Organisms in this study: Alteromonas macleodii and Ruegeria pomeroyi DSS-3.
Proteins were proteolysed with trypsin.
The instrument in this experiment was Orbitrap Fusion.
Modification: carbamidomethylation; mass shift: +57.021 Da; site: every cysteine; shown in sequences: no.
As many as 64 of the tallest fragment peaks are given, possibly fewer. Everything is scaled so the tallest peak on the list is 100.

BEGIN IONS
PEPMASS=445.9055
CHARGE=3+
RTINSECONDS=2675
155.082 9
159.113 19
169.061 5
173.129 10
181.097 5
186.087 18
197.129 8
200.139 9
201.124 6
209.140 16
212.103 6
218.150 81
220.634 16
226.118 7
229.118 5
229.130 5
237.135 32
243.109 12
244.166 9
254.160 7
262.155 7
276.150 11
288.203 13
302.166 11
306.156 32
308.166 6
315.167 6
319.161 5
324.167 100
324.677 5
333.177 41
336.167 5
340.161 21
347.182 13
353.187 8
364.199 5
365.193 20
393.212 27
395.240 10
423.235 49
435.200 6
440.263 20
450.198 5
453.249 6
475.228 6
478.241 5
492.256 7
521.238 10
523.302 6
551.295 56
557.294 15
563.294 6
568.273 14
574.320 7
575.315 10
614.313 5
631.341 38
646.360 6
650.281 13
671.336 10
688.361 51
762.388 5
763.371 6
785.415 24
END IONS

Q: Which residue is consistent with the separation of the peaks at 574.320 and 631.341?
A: The gap is 57.021, which matches glycine (G), residue mass 57.021.

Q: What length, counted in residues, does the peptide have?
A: Peptide length = 13 residues.

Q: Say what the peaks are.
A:
* 218.150 = y2+
* 333.177 = y3+
* 574.320 = y5+
* 631.341 = y6+
* 688.361 = y7+
* 785.415 = y8+
* 393.212 = y8++
* 324.167 = b3+
* 423.235 = b4+
* 551.295 = b5+
* 276.150 = b5++
* 324.677 = b6++
* 353.187 = b7++
* 762.388 = b8+
* 200.139 = y2-H2O+
* 201.124 = y2-NH3+
* 315.167 = y3-H2O+
* 557.294 = y5-NH3+
* 614.313 = y6-NH3+
* 671.336 = y7-NH3+
* 306.156 = b3-H2O+
* 159.113 = a2+
* 395.240 = a4+
* 523.302 = a5+
* 155.082 = int PG
* 186.087 = int GQ
* 209.140 = int VH-CO
* 212.103 = int PGG
* 226.118 = int QP
* 229.118 = int ID
* 237.135 = int VH
* 243.109 = int GGQ
* 340.161 = int QPGG
* 365.193 = int HVQ
* 568.273 = int PGGQID

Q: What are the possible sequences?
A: SVHVQPGGQIDAK
How sure: very high

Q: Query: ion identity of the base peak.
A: m/z 324.167 represents b3+, namely the first 3 residues (SVH), charge 1+.

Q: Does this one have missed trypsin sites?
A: No missed cleavages.